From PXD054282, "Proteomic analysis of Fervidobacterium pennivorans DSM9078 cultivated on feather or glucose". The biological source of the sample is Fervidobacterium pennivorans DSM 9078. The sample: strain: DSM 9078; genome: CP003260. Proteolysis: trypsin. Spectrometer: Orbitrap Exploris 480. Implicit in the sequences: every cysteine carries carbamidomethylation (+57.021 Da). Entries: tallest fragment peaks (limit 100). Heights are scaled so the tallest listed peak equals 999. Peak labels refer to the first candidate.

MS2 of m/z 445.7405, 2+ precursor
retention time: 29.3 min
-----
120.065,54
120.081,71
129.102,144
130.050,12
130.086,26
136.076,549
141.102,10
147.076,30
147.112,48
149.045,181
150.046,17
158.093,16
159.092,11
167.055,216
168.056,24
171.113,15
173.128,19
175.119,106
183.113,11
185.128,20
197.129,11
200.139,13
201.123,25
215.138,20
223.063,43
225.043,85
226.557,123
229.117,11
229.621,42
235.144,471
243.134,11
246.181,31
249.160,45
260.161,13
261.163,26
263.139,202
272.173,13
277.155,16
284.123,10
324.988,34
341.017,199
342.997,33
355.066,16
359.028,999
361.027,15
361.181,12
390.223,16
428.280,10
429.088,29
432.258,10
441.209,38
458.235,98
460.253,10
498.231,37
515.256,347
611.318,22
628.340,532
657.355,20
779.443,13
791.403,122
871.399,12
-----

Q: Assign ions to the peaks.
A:
* 136.076 = imm Y
* 158.093 = y1-NH3
* 171.113 = internal LG
* 175.119 = y1
* 229.621 = y4(2+)
* 235.144 = a2
* 249.160 = internal YL-CO
* 263.139 = b2
* 277.155 = internal YL
* 284.123 = internal PGE
* 361.181 = y3
* 441.209 = y4-NH3
* 458.235 = y4
* 498.231 = y5-NH3
* 515.256 = y5
* 611.318 = y6-NH3
* 628.340 = y6
* 791.403 = y7

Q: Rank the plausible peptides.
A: VYLGPGER
Estimated confidence: firm, 99%
Competing matches: none

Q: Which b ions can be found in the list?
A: b2.

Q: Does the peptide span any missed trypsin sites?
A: No missed sites.

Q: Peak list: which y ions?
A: y1, y3, y4, y5, y6 and y7.